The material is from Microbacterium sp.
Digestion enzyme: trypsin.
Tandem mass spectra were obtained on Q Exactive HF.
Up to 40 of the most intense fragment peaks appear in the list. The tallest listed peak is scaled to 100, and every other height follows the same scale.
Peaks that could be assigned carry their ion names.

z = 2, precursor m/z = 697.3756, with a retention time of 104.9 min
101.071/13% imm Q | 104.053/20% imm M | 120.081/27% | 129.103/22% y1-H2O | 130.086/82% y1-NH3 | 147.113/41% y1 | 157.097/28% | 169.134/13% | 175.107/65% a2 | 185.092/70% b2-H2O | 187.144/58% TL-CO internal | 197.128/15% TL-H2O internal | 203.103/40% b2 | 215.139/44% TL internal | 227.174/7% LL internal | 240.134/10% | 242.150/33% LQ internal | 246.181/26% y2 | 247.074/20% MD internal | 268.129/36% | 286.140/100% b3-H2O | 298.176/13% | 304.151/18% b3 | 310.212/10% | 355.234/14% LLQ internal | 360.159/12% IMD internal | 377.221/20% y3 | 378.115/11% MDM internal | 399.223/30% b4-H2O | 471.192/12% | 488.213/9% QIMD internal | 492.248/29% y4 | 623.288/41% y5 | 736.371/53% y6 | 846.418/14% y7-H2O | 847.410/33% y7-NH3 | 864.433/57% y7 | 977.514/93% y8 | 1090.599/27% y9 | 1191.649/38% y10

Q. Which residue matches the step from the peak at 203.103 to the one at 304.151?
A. The two peaks differ by 101.048; this matches threonine (T), residue mass 101.048.

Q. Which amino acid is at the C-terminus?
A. The residue is lysine (K).

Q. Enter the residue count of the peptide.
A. 12 residues in total.

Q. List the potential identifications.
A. TTTLLQIMDMVK
ID confidence: very strong, 99%

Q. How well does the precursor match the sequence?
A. The calculated m/z equals 697.3751; accordingly, the error equals +0.7 ppm.

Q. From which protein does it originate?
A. ABC transporter ATP-binding protein (NMQ05_07825, A0ACD4BAC0, Microbacterium maritypicum), residues 411 to 422; the same sequence is also encoded elsewhere (other genes: 2).

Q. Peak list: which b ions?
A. b2 and b3.